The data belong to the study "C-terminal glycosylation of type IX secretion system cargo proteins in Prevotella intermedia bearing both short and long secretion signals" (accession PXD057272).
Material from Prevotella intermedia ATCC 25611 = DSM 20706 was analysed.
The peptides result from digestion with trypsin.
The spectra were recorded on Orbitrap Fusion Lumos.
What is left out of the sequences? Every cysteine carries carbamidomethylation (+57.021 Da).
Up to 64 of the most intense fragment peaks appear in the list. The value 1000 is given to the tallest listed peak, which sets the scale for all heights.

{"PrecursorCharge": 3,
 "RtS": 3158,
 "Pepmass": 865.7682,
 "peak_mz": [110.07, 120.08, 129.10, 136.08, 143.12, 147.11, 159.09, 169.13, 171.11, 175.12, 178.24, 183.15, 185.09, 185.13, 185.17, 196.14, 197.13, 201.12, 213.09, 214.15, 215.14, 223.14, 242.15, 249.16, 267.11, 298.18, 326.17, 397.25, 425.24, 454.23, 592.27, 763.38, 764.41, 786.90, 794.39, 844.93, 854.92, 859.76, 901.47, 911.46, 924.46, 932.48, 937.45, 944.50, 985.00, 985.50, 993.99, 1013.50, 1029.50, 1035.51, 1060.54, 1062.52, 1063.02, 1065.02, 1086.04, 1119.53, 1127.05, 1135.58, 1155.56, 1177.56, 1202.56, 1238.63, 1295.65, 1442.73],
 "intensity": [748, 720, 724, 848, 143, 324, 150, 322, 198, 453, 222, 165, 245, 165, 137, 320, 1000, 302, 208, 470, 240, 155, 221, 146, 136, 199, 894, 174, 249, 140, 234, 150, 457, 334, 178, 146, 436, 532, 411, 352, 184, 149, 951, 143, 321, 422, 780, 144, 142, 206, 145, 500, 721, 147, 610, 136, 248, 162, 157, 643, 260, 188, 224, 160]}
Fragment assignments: {"175.12": "y1 +R", "326.17": "y5++", "924.46": "y7 +CI", "1202.56": "y9 +FM", "786.90": "y12++ +RTI", "937.45": "y15++ +GED", "993.99": "y16++ +L", "1062.52": "y17++ +H", "1127.05": "y18++ +E", "1177.56": "y19++ +T", "242.15": "b2 +QI", "985.00": "y16-H2O++", "454.23": "b4-H2O", "592.27": "b5-NH3", "214.15": "a2", "859.76": "p-H2O+++", "143.12": "internal-LG-CO", "171.11": "internal-LG", "197.13": "internal-IT-H2O", "201.12": "internal-SL", "215.14": "internal-IT", "267.11": "internal-EH", "110.07": "Imm-H", "120.08": "Imm-F", "985.50": "y16-H2O++ 13C", "1063.02": "y17++ 13C"}
Candidates:
- QITEHLGEDRTIFMCIESLFR (0.90)
Mods: only the fixed ones
Neutral mass: 2594.283 Da
Stretches of unproven order: Q1-I2, G7-D9, R10-I12, F13-M14, C15-I16, E17-F20